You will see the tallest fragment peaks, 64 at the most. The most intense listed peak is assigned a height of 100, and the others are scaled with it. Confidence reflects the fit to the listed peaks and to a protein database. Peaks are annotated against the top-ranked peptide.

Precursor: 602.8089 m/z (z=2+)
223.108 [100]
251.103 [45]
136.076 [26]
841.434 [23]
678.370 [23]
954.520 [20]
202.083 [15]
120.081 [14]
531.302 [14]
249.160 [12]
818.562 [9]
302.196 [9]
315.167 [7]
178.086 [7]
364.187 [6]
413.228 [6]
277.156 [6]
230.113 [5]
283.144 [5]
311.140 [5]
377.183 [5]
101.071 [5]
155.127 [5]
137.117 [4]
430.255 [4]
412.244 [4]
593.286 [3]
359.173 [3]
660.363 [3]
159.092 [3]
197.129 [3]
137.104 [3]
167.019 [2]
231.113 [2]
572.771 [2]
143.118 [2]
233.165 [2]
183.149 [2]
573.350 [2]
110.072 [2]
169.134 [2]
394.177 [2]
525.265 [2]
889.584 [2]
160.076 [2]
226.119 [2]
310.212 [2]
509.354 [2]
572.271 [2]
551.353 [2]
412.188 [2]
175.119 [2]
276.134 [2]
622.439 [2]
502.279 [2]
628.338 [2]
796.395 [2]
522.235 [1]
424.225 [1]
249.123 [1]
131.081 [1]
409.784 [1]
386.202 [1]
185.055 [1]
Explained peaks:
  155.127 y1 +K[+8.0142]
  302.196 y2 +F
  430.255 y3 +Q
  531.302 y4 +T
  678.370 y5 +F
  841.434 y6 +Y
  954.520 y7 +L
  251.103 b2 +SY
  364.187 b3 +L
  137.117 y1-H2O
  412.244 y3-H2O
  413.228 y3-NH3
  660.363 y5-H2O
  223.108 a2
  230.113 internal TQ
  231.113 internal FT-H2O
  249.123 internal FT
  249.160 internal YL-CO
  276.134 internal QF
  277.156 internal YL
  283.144 internal YF-CO
  311.140 internal YF
  359.173 internal FTQ-H2O
  377.183 internal FTQ
  394.177 internal YFT-H2O
  412.188 internal YFT
  424.225 internal LYF
  101.071 Imm-Q
  120.081 Imm-F
  136.076 Imm-Y
Best match: SYLYFTQFK[+8.0142] 99%
Calculated mass: 1203.6056 Da; Error: -1.9 ppm; Share of listed intensity explained: 79%; Cleavages seen: 7 of 8; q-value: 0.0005

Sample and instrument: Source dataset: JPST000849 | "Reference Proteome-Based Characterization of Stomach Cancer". The sample was obtained from Homo sapiens. The sample: strain: SNU-1; material: cells; health: stomach cancer; fraction: fraction 7. The proteins underwent trypsin digestion. Fragmentation was carried out by HCD, with Q Exactive as the instrument.